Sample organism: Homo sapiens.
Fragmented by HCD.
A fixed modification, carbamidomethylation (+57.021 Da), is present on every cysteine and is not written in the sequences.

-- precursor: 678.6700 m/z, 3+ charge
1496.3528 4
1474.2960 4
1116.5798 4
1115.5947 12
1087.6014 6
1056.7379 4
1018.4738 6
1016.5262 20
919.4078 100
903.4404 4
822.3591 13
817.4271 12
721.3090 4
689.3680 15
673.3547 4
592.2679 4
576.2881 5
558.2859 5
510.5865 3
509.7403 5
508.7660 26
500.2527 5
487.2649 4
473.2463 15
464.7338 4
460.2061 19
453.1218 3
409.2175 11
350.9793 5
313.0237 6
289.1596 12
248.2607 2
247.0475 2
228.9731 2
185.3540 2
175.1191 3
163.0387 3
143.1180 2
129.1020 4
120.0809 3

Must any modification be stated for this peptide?
No modification to report.

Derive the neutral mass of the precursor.
The neutral mass is 2032.988 Da, from (m/z − 1.00728) × 3.

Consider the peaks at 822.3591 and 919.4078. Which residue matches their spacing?
The gap equals 97.0487 and corresponds to proline (P), which has a residue mass of 97.0528.

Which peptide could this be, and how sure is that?
NRFSALQQAVPTESTDNR
ID confidence: 99%
Could also be: none close

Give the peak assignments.
m/z 919.4078: y8
m/z 508.7660: b9++
m/z 1016.5262: b9
m/z 460.2061: y8++
m/z 473.2463: b8++
m/z 689.3680: b6
m/z 822.3591: y7
m/z 1115.5947: b10
m/z 817.4271: b7
m/z 289.1596: y2
m/z 409.2175: b7++
m/z 1018.4738: y9
m/z 1087.6014: a10
m/z 500.2527: b9-NH3++
m/z 576.2881: b5
m/z 509.7403: y9++
m/z 558.2859: b5-H2O
m/z 721.3090: y6
m/z 464.7338: b8-NH3++
m/z 592.2679: y5
m/z 175.1191: y1
m/z 120.0809: immonium F